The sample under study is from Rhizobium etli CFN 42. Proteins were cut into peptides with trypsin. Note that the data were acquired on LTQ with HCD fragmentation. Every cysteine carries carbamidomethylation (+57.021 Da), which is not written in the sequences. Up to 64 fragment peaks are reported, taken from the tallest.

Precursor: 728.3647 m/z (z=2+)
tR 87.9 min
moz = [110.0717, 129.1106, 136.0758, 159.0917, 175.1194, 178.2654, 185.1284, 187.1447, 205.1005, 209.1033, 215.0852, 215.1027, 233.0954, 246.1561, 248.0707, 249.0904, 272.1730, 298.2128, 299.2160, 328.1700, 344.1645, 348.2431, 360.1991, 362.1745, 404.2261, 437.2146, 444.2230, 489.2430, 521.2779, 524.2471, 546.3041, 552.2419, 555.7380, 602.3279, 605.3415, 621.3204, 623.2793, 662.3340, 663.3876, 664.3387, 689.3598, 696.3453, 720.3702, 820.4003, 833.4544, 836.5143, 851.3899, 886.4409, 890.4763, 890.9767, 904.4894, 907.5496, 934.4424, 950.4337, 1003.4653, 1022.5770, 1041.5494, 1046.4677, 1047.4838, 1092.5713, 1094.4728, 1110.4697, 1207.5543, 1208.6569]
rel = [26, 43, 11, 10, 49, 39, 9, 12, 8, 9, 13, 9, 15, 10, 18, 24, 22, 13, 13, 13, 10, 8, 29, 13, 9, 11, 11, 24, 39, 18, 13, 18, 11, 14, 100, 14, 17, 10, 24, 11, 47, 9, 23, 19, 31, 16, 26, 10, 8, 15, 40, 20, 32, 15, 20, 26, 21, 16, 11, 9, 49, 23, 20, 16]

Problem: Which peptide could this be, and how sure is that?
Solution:
1. VDAEHALDPVYAR, probability 0.99

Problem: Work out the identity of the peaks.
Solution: 110.0717 immonium H, 136.0758 immonium Y, 175.1194 y1, 215.1027 b2, 246.1561 y2, 437.2146 HALD internal, 521.2779 y9^2+, 524.2471 a5, 552.2419 b5, 605.3415 y5, 621.3204 y11^2+, 623.2793 b6, 720.3702 y6, 833.4544 y7, 851.3899 b8, 904.4894 y8, 1041.5494 y9